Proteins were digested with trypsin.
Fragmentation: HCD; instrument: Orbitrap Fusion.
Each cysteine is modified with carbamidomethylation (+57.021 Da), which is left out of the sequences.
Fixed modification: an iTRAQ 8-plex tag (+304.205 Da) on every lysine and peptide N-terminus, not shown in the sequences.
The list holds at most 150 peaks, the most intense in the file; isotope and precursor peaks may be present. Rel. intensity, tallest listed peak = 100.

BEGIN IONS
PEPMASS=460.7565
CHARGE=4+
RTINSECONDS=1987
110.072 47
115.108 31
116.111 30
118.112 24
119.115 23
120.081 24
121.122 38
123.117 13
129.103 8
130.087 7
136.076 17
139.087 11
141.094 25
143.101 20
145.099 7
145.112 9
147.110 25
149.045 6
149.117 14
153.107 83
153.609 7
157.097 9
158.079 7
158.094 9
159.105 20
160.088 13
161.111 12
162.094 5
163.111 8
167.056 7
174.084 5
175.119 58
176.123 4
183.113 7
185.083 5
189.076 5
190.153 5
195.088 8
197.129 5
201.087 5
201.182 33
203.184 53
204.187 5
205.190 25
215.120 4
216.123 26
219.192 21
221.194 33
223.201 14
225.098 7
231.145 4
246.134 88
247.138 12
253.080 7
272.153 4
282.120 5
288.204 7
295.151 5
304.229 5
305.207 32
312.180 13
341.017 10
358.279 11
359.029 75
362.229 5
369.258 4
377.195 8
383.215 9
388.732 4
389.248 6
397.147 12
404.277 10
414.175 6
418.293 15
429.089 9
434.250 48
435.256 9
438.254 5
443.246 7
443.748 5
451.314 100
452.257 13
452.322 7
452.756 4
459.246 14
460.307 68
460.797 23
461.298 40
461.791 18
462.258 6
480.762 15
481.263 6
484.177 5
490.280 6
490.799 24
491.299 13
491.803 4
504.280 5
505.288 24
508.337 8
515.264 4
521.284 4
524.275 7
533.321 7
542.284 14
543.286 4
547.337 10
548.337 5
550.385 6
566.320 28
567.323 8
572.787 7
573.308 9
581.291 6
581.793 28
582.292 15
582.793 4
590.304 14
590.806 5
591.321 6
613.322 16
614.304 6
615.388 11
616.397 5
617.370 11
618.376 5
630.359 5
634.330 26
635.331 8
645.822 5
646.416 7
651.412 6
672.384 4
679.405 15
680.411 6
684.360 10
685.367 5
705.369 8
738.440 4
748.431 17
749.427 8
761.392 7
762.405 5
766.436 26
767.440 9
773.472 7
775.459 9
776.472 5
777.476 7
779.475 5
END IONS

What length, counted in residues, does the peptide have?
Peptide length = 11 residues.

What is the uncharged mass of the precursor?
1838.997 Da, where the mass equals 4 times (m/z − 1.00728).

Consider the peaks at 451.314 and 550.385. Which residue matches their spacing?
The gap is 99.071, which matches valine (V), residue mass 99.068.

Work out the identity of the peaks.
y1 +K at 451.314, y2 +V at 550.385, b2 +FN at 566.320, b3 +L at 679.405, b4 +S at 766.436, b5++ +H at 452.257, b6++ +G at 480.762, b7++ +S at 524.275, b8++ +D at 581.793, b9++ +Q at 645.822, y4-H2O at 775.459, y4-NH3++ at 388.732, b4-H2O at 748.431, b5-H2O++ at 443.246, b7-H2O++ at 515.264, b8-H2O++ at 572.787, a3 at 651.412, a4 at 738.440, internal SHG at 282.120, internal HGSD at 397.147, imm. H at 110.072, tag reporter at 115.108, tag reporter at 116.111, tag reporter at 118.112, tag reporter at 119.115, tag reporter at 121.122, b5-H2O++ isotope at 443.748, b5++ isotope at 452.756, b6++ isotope at 481.263, b2 isotope at 567.323, b8++ isotope at 582.292, b8++ 2nd isotope at 582.793, b3 isotope at 680.411, b4 isotope at 767.440

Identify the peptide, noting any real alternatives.
* FNLSHGSDQVK 99%